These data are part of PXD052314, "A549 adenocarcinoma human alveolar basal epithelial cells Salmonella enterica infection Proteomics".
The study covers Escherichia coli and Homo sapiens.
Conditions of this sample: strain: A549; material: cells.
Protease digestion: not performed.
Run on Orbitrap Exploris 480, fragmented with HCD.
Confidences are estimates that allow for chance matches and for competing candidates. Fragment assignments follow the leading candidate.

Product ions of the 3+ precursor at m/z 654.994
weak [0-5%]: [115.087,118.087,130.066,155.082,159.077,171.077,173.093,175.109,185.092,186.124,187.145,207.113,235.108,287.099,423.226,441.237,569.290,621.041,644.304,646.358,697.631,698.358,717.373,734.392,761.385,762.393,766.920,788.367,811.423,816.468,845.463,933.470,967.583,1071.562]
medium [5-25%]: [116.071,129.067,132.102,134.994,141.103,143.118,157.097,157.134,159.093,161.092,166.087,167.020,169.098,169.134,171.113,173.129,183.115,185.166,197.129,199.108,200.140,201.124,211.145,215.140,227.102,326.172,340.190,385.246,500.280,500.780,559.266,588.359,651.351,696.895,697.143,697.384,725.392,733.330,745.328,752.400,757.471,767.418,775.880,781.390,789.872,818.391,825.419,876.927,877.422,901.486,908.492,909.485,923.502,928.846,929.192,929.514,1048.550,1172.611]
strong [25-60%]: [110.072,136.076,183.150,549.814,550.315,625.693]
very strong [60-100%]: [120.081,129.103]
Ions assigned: 118.087: y1 +V | 175.109: y2 +G | 385.246: y4 +PI | 651.351: y6 +HE | 908.492: y8 +TR | 1071.562: y9 +Y | 1172.611: y10 +T | 876.927: y15^2+ | 933.470: y16^2+ +I | 211.145: b2 +PI | 326.172: b3 +D | 644.304: b6 +GNF | 789.872: b13^2+ | 157.097: y2-18 | 183.150: a2 | 287.099: DGN internal | 340.190: EPI internal | 110.072: H immonium | 120.081: F immonium | 136.076: Y immonium | 877.422: y15^2+ iso1
First choice: PIDGNFFTYTRHEPIGV (0.98)
Modified residues: none; Chemical formula: C91H131N23O26; Cleavages seen: 11 of 16; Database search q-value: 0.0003; Protein: Aldehyde dehydrogenase 1A1 (ALDH1A1, P00352); Taxon: Homo sapiens; Measured neutral mass: 1961.960 Da